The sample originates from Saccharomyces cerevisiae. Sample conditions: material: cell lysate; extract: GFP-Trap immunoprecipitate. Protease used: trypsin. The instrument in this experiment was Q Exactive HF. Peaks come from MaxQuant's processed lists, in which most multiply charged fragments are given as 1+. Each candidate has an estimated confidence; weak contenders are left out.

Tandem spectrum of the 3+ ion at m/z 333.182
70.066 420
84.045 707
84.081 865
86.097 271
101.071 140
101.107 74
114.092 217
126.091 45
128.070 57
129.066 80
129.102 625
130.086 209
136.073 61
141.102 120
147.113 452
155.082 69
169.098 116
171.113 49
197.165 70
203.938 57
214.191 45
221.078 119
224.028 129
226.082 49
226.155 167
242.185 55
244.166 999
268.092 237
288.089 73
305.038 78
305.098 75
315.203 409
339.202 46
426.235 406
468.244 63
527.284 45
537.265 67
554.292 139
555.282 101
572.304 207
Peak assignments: 70.066 -> immonium P | 84.045 -> immonium E-H2O | 84.081 -> immonium K-NH3 | 86.097 -> immonium L/I | 101.107 -> a1+ | 129.102 -> y1-H2O+ | 130.086 -> y1-NH3+ | 141.102 -> internal AP-CO | 147.113 -> y1+ | 169.098 -> internal AP | 214.191 -> a2+ | 226.155 -> y2-H2O+ | 242.185 -> b2+ | 244.166 -> y2+ | 315.203 -> y3+ | 339.202 -> b3-NH3+ | 426.235 -> y4+ | 468.244 -> b4-NH3+ | 554.292 -> b5-H2O+ | 555.282 -> b5-NH3+ | 572.304 -> b5+
Rank 1: KLNESQ(-17.03)APK
Certainty: 40%
Other candidates: KLN(-17.03)ESQAPK 35%